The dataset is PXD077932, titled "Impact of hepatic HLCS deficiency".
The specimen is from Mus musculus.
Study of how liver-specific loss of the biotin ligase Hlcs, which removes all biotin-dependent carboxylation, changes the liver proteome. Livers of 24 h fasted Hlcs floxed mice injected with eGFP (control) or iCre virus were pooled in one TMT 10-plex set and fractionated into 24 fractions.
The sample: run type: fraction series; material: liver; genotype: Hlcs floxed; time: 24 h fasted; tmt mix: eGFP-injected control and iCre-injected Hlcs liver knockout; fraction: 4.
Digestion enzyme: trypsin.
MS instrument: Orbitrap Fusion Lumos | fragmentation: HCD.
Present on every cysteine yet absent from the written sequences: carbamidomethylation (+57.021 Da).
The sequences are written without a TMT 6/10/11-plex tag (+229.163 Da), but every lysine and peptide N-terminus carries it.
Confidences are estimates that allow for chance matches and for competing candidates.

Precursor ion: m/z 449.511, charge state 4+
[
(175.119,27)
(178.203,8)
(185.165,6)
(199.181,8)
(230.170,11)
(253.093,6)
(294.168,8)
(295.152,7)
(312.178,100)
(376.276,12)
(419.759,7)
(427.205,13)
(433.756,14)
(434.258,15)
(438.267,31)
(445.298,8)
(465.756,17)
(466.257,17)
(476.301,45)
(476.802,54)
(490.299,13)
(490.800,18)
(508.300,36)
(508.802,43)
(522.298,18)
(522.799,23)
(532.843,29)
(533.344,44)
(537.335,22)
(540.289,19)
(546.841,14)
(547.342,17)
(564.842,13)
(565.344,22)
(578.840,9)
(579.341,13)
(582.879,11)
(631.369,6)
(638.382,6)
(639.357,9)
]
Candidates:
1. SM[+15.9949]VRPGGLLVIDHR 65%
2. SMVRP[+15.9949]GGLLVIDHR 30%
The fragments leave the site open.
Protein: Glycine N-methyltransferase (Gnmt, Q9QXF8) | Residues: 163-176 | Neutral mass: 1794.015 Da
Labelled peaks, taking the likeliest candidate:
[
(175.119,27) (y(1))
(178.203,8) (?)
(185.165,6) (?)
(199.181,8) (?)
(230.170,11) (whole tag)
(253.093,6) (?)
(294.168,8) (y(2)-H2O)
(295.152,7) (y(2)-NH3)
(312.178,100) (y(2))
(376.276,12) (?)
(419.759,7) (?)
(427.205,13) (y(3))
(433.756,14) (?)
(434.258,15) (?)
(438.267,31) (?)
(445.298,8) (?)
(465.756,17) (b(7)^2+)
(466.257,17) (b(7)^2+ isotope)
(476.301,45) (?)
(476.802,54) (?)
(490.299,13) (?)
(490.800,18) (?)
(508.300,36) (?)
(508.802,43) (?)
(522.298,18) (b(8)^2+)
(522.799,23) (b(8)^2+ isotope)
(532.843,29) (?)
(533.344,44) (?)
(537.335,22) (?)
(540.289,19) (y(4))
(546.841,14) (?)
(547.342,17) (?)
(564.842,13) (?)
(565.344,22) (?)
(578.840,9) (b(9)^2+)
(579.341,13) (?)
(582.879,11) (?)
(631.369,6) (?)
(638.382,6) (?)
(639.357,9) (y(5))
]